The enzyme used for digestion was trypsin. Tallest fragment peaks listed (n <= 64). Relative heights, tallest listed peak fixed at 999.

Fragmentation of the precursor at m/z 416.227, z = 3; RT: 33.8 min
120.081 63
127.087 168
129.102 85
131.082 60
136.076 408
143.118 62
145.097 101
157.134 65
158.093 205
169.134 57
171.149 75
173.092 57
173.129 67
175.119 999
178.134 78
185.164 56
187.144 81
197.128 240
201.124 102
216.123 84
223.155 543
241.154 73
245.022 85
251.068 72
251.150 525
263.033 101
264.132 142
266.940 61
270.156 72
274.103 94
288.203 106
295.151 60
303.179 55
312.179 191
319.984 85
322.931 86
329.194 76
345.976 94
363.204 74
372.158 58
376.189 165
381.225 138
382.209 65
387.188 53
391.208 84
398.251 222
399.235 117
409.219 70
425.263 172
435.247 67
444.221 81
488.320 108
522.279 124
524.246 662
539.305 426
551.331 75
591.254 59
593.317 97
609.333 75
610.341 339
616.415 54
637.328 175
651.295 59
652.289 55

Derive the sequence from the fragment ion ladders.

At charge 3+, a precursor m/z of 416.227 gives a neutral mass of 1245.659 Da.

Beginning at water plus a proton (19.018), read the y ions from the C-terminus:
y1 175.119: +156.101 = R
y2 312.179: +137.060 = H
y3 425.263: +113.084 = L/I
y4 539.305: +114.042 = N
y5 610.341: +71.036 = A
How far from the last y ion to MH+? 636.33 = a stretch that the mass alone does not identify

b series, reading in from the N-terminus, initial value a proton (1.007):
b2 251.150: +250.143 = tentatively H + L/I, order unknown
b4 409.219: +158.069 = tentatively A + S, or G + T, order unknown
b5 524.246: +115.027 = D
b6 637.328: +113.082 = L/I

Together the steps give [250.143 Da][158.069 Da]DLANLHR, with each open stretch written as its mass. Read L as L or I.

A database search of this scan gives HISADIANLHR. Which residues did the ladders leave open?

250.143 Da is HI, whose residues add up to 250.143.
158.069 Da is SA, whose residues add up to 158.069.
The whole peptide comes to 1245.658 Da, against 1245.659 measured.

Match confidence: 0.99
Fragment annotation: 158.093 = y1-NH3; 173.129 = IS-CO internal; 175.119 = y1; 201.124 = IS internal; 223.155 = a2; 251.150 = b2; 270.156 = y4^2; 274.103 = SAD internal; 295.151 = y2-NH3; 312.179 = y2; 381.225 = a4; 387.188 = ISAD internal; 391.208 = b4-H2O; 409.219 = b4; 425.263 = y3; 522.279 = y4-NH3; 524.246 = b5; 539.305 = y4; 593.317 = y5-NH3; 609.333 = a6; 610.341 = y5; 637.328 = b6